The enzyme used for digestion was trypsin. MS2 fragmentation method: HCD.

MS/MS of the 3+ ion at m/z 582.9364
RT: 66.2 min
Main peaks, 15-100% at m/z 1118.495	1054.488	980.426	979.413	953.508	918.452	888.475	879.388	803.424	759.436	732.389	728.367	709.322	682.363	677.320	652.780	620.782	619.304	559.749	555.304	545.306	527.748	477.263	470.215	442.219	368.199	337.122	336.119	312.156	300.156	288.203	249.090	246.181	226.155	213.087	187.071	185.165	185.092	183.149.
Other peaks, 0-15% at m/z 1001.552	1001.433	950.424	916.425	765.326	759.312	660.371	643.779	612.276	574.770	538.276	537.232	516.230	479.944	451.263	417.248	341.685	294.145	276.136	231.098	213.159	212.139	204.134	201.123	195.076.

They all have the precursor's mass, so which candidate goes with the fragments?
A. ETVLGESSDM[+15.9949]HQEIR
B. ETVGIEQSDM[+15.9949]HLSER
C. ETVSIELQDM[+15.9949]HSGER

The answer is A, ETVLGESSDM[+15.9949]HQEIR. In terms of matched b and y ions, the counts are 11 for A, 4 for B and 2 for C.

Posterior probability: 0.99
Ion assignments:
y2 288.20
y3 417.25
y4 545.31
y5 682.36
y5++ 341.69
y8++ 516.23
y9 1118.50
y9++ 559.75
y11++ 652.78
y12++ 709.32
b2 231.10
y9-CH4SO 1054.49
y9-CH4SO++ 527.75
y11-CH4SO++ 620.78
y11-H2O++ 643.78
y12-CH4SO++ 677.32
b2-H2O 213.09
b3-H2O 312.16
internal-LGE 300.16
Probable co-eluting peptide: M[+15.9949]TDALSEEVR (2+), giving b2 249.09, y5 619.30, y6 732.39, y7 803.42, y8 918.45